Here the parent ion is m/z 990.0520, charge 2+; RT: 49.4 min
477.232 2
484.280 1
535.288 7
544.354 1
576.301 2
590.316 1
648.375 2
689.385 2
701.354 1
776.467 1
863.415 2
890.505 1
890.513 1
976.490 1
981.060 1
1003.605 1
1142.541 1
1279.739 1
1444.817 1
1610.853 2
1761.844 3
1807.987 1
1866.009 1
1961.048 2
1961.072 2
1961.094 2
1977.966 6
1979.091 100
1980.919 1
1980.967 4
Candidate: IGVVDTDYILNKLPQYK
Reliability: confident, 99%
Also possible: none close
Chemical formula: C92H147N21O27
Precursor mass error: +6.0 ppm
Intensity explained: 81%
Bonds covered: 10 of 16
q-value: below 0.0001
Protein's organism: Chryseobacterium nematophagum
Residues the ladder does not order: G2-V4, T6-D7, P14-K17
Ions assigned:
477.232 2 ?
484.280 1 b5
535.288 7 y4
544.354 1 ?
576.301 2 ?
590.316 1 ?
648.375 2 y5
689.385 2 y11-NH3 2+
701.354 1 ?
776.467 1 y6
863.415 2 b8
890.505 1 ?
890.513 1 y7
976.490 1 b9
981.060 1 precursor-H2O 2+
1003.605 1 y8
1142.541 1 ?
1279.739 1 y10
1444.817 1 b13
1610.853 2 y13
1761.844 3 ?
1807.987 1 ?
1866.009 1 y16
1961.048 2 ?
1961.072 2 ?
1961.094 2 ?
1977.966 6 ?
1979.091 100 precursor
1980.919 1 ?
1980.967 4 ?

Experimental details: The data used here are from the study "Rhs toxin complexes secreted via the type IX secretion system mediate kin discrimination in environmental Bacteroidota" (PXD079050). Taxonomy: Chryseobacterium nematophagum. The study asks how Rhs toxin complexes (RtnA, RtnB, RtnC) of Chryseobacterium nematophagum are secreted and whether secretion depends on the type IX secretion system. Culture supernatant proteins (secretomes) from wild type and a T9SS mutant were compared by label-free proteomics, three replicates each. Recorded for this sample: material: culture supernatant (secreted proteins); time: overnight culture; extract: TCA precipitation. The digestion used trypsin. MS instrument: timsTOF HT.